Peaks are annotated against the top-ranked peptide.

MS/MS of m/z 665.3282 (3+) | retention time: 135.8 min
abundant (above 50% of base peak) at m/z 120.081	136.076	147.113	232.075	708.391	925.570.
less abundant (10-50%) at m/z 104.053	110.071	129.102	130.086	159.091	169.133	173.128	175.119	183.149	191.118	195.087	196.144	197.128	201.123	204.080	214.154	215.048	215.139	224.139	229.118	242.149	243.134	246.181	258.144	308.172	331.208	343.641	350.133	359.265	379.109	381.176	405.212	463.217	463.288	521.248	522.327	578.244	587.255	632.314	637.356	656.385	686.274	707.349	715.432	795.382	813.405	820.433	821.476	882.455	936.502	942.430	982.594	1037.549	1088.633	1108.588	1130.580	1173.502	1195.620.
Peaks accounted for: 104.053 [imm M], 110.071 [imm H], 129.102 [y1-H2O], 130.086 [y1-NH3], 136.076 [imm Y], 147.113 [y1], 173.128 [internal-LS-CO], 195.087 [internal-GH], 201.123 [internal-LS], 204.080 [a2], 229.118 [internal-DL], 232.075 [b2], 246.181 [y2], 308.172 [internal-IGH], 343.641 [b6++], 350.133 [internal-ADY], 359.265 [y3], 379.109 [b3], 463.217 [internal-LADY], 522.327 [y4], 578.244 [b11-H2O++], 587.255 [b11++], 637.356 [y5], 686.274 [b6], 708.391 [y6], 821.476 [y7], 936.502 [y8], 1037.549 [y9], 1108.588 [y10], 1173.502 [b11], 1195.620 [y11]
Peptide: AC(cam)M(ox)IGHLSATDLADYLVK
Reliability: high, 99%
Mass error: -1.1 ppm; Explained intensity: 57%; Bond coverage: 14 of 17; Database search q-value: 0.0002; Neutral mass: 1992.963 Da

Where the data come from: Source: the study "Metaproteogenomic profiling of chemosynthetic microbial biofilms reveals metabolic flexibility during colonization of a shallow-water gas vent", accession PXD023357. The peptides come from proteins digested with trypsin.